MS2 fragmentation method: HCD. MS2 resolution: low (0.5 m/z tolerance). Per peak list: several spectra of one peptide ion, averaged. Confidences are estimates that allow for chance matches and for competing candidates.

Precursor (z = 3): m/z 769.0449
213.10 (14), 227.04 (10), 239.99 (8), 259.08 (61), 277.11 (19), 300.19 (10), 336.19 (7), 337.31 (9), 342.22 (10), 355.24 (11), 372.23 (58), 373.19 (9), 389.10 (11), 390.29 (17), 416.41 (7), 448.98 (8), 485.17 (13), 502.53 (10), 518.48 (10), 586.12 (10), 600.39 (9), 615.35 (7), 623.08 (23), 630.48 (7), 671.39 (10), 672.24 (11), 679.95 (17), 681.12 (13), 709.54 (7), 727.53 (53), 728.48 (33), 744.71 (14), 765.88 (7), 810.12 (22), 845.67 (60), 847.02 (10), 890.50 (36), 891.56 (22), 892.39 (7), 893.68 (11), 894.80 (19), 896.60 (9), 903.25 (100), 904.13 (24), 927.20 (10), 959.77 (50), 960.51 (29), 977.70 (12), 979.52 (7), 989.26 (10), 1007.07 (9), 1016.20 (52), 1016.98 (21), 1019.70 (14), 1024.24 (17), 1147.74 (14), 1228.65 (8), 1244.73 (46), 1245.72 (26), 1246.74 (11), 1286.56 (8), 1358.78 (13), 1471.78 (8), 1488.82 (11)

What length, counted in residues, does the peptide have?
19 residues in total.

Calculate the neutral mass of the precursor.
Evaluating 3 × (m/z − 1.00728) gives 2304.113 Da.

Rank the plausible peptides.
{"E(pyro)M(ox)LLDAM(ox)ENPEKYPQLTIR": "very strong"}

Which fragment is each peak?
b2 259.08, b6 2+ 336.19, b3 372.23, b3 isotope 373.19, b4 485.17, b5 600.39, y10 2+ 623.08, y5 630.48, b6 671.39, y11 2+ 679.95, y6-H2O 709.54, y6 727.53, y12 2+ 744.71, y7 890.50, y7 isotope 891.56, b15-H2O 2+ 893.68, y17 2+ 1024.24, y9 1147.74, y10 1244.73, y10 isotope 1245.72, y11 1358.78

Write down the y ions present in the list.
y5, y6, y7, y9, y10, y11, y12 and y17.

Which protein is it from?
Formate acetyltransferase 1 (pflB, P09373), residues 714 to 732.